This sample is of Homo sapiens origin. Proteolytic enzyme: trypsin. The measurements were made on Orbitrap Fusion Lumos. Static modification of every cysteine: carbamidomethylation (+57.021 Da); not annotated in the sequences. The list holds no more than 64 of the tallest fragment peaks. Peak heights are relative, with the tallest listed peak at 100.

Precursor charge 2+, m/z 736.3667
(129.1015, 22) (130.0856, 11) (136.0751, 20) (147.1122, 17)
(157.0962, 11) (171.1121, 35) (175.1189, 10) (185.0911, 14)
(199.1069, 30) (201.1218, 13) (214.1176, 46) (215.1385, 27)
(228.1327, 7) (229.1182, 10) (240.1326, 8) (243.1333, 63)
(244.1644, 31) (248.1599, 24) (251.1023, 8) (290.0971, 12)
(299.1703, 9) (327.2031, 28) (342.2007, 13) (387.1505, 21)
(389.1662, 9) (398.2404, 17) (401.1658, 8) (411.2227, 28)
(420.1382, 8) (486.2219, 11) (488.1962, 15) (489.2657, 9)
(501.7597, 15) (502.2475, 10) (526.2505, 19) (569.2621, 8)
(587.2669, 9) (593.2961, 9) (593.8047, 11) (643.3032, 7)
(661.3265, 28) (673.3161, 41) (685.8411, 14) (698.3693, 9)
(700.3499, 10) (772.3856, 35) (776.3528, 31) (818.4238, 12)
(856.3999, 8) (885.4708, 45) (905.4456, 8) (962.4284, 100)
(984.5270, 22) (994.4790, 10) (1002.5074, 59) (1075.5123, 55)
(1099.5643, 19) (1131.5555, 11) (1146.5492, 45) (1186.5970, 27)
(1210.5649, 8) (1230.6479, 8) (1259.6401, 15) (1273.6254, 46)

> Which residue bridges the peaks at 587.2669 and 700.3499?
Difference 113.0830, in line with leucine or isoleucine (L/I) (residue mass 113.0841).

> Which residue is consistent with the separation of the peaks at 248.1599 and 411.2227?
The gap equals 163.0628 and corresponds to tyrosine (Y), which has a residue mass of 163.0633.

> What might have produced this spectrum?
1. TPSSDVLVFDYTK [firm, 99%]

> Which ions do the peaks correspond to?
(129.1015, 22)[y1-H2O] (130.0856, 11)[y1-NH3] (136.0751, 20)[immonium Y] (147.1122, 17)[y1]
(157.0962, 11)[unassigned] (171.1121, 35)[a2] (175.1189, 10)[unassigned] (185.0911, 14)[unassigned]
(199.1069, 30)[b2] (201.1218, 13)[unassigned] (214.1176, 46)[unassigned] (215.1385, 27)[unassigned]
(228.1327, 7)[unassigned] (229.1182, 10)[unassigned] (240.1326, 8)[unassigned] (243.1333, 63)[unassigned]
(244.1644, 31)[unassigned] (248.1599, 24)[y2] (251.1023, 8)[unassigned] (290.0971, 12)[int(SSD)]
(299.1703, 9)[unassigned] (327.2031, 28)[unassigned] (342.2007, 13)[unassigned] (387.1505, 21)[int(PSSD)]
(389.1662, 9)[int(SSDV)] (398.2404, 17)[unassigned] (401.1658, 8)[unassigned] (411.2227, 28)[y3]
(420.1382, 8)[unassigned] (486.2219, 11)[int(PSSDV)] (488.1962, 15)[b5] (489.2657, 9)[unassigned]
(501.7597, 15)[unassigned] (502.2475, 10)[unassigned] (526.2505, 19)[y4] (569.2621, 8)[b6-H2O]
(587.2669, 9)[b6] (593.2961, 9)[unassigned] (593.8047, 11)[y10 2+] (643.3032, 7)[unassigned]
(661.3265, 28)[unassigned] (673.3161, 41)[y5] (685.8411, 14)[y12 2+] (698.3693, 9)[unassigned]
(700.3499, 10)[b7] (772.3856, 35)[y6] (776.3528, 31)[unassigned] (818.4238, 12)[unassigned]
(856.3999, 8)[unassigned] (885.4708, 45)[y7] (905.4456, 8)[unassigned] (962.4284, 100)[unassigned]
(984.5270, 22)[y8] (994.4790, 10)[unassigned] (1002.5074, 59)[unassigned] (1075.5123, 55)[unassigned]
(1099.5643, 19)[y9] (1131.5555, 11)[unassigned] (1146.5492, 45)[unassigned] (1186.5970, 27)[y10]
(1210.5649, 8)[unassigned] (1230.6479, 8)[unassigned] (1259.6401, 15)[unassigned] (1273.6254, 46)[y11]
Probable co-eluting peptide: VNLAIWDTAGQER (2+), giving y1 175.1189, b2 214.1176, b3 327.2031, b4 398.2404, y6 661.3265, y7 776.3528, y8 962.4284, y9 1075.5123, y10 1146.5492, y11 1259.6401